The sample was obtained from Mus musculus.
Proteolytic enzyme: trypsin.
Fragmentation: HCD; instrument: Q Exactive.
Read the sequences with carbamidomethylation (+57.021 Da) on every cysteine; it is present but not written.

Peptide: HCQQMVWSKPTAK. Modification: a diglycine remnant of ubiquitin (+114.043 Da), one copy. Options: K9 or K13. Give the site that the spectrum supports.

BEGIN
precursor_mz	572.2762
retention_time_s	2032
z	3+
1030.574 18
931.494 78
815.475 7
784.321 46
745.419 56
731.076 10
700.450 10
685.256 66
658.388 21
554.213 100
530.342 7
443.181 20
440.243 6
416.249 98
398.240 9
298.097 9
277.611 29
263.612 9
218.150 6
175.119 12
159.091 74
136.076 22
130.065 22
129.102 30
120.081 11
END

The site is K9, that is, HCQQMVWSK[GG]PTAK. The assignment to K9 agrees with y2 at 218.150 and y4 at 416.249, while the assignment to K13 does not.

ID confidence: 0.99
Labelled peaks:
m/z 129.102: y1-18
m/z 159.091: imm W
m/z 218.150: y2
m/z 277.611: b4^2
m/z 298.097: b2
m/z 398.240: y4-18
m/z 416.249: y4
m/z 554.213: b4
m/z 658.388: y5
m/z 685.256: b5
m/z 745.419: y6
m/z 784.321: b6
m/z 931.494: y7
m/z 1030.574: y8